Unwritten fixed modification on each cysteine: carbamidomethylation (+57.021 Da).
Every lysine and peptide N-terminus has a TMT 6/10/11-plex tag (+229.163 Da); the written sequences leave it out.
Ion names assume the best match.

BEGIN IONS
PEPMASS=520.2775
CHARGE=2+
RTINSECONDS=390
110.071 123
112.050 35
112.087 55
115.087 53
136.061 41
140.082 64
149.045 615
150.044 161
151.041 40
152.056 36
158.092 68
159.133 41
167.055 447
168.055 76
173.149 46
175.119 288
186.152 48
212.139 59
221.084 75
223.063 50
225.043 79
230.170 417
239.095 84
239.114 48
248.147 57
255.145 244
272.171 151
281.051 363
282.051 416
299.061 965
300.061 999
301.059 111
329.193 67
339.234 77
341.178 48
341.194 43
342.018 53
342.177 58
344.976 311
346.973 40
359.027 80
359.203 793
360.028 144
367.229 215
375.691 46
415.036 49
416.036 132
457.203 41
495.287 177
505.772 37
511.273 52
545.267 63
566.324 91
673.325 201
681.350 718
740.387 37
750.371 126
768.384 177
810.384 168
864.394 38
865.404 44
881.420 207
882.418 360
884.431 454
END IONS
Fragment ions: 175.119 (y(1) +R), 272.171 (y(2) +P), 359.203 (y(3) +S), 545.267 (y(5) +AD), 673.325 (y(6) +Q), 367.229 (b(1) +H), 495.287 (b(2) +Q), 566.324 (b(3) +A), 681.350 (b(4) +D), 341.178 (b(4)++), 768.384 (b(5) +S), 158.092 (y(1)-NH3), 255.145 (y(2)-NH3), 341.194 (y(3)-H2O), 342.177 (y(3)-NH3), 457.203 (y(4)-NH3), 750.371 (b(5)-H2O), 375.691 (b(5)-H2O++), 339.234 (a(1)), 740.387 (a(5)), 511.273 (precursor-H2O++), 110.071 (Imm-H), 112.087 (Imm-R-NH3), 230.170 (tag ion)
Assignment: HQADSPR [near certain]
PTMs: only the fixed ones
Formula: C40[13C]4H71N14[15N]O14
Theoretical neutral mass: 1038.5409 Da
Error: -0.5 ppm
Matched intensity: 37%
Backbone bonds with an ion: 6 of 6
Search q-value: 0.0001
Observed mass: 1038.540 Da

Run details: The sample derives from Mus musculus. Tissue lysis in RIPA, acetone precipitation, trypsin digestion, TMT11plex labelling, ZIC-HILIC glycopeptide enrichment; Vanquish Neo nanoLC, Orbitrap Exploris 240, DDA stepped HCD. Experimental condition: strain: C57BL/6N; sex: male and female mixed in TMT set. The proteins underwent trypsin digestion. Instrument and fragmentation method: Orbitrap Exploris 240, HCD.